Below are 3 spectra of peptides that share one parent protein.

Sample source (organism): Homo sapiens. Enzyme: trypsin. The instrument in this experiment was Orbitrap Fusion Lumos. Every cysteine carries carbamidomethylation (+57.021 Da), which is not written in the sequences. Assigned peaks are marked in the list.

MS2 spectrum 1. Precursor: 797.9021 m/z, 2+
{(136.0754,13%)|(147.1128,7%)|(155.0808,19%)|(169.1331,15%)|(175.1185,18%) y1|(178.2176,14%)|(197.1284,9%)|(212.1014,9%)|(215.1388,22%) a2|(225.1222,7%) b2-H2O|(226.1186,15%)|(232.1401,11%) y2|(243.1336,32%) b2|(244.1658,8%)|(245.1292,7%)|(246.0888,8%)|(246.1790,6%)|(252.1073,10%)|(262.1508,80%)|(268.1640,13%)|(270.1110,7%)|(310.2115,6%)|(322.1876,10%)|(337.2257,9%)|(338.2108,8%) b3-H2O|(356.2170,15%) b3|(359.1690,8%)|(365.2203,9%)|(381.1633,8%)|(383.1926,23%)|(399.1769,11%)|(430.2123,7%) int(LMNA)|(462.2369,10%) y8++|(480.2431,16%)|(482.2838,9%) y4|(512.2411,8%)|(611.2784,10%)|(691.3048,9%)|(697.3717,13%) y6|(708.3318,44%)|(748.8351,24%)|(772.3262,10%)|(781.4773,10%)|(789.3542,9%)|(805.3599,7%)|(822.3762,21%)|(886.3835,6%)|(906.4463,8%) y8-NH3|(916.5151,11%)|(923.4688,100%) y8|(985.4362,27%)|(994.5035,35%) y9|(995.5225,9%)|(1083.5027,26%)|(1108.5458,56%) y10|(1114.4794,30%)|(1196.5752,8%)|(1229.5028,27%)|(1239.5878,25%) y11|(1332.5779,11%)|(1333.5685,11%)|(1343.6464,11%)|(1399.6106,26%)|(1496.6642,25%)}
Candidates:
#1 ELLMNAPESQHLGR - 0.99

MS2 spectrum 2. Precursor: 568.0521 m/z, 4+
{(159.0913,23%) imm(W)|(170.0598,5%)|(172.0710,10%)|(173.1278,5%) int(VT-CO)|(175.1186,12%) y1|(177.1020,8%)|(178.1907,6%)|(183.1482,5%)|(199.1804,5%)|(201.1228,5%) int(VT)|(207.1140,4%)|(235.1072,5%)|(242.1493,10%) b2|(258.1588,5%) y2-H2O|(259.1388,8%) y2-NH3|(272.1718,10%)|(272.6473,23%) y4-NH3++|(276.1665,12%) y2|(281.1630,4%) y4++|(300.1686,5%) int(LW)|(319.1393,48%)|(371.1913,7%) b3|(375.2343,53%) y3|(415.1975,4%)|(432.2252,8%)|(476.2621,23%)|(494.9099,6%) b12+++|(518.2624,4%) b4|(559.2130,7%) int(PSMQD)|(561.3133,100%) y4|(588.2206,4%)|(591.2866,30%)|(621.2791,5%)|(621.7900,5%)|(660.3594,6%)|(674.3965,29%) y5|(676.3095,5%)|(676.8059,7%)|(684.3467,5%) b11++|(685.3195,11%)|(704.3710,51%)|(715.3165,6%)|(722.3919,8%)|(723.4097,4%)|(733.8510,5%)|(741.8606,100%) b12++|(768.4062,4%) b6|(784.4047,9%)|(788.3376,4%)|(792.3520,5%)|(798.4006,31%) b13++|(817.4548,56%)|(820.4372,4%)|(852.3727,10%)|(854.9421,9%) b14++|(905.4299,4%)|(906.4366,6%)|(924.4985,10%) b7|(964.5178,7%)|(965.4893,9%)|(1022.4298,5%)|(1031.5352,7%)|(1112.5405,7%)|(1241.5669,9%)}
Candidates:
#1 IQEFIHRPSMQDLLWVTR - 0.99

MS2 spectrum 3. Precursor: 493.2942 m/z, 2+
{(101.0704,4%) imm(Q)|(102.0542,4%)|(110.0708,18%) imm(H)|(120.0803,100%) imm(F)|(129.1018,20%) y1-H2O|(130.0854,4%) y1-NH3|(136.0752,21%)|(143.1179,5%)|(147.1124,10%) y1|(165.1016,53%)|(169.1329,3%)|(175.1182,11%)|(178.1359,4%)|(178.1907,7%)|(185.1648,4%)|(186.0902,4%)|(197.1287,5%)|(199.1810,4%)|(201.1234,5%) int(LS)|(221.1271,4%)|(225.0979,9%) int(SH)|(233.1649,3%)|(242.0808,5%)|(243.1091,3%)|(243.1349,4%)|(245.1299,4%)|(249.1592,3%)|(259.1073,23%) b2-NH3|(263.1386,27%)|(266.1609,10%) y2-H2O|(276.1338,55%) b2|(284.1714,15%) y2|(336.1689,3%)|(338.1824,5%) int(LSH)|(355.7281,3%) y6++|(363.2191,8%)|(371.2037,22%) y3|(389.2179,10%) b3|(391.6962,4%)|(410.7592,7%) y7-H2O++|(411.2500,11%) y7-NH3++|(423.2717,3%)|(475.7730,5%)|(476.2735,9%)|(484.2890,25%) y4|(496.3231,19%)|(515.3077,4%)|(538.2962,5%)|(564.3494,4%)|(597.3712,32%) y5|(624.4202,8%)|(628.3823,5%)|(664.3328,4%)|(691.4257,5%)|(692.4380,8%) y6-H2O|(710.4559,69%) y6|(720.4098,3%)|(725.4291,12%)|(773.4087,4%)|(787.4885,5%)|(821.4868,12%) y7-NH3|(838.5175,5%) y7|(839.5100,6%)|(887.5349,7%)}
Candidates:
#1 FQLLLSHK - 0.99

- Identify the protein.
  Retinal-specific phospholipid-transporting ATPase ABCA4 (ABCA4, P78363).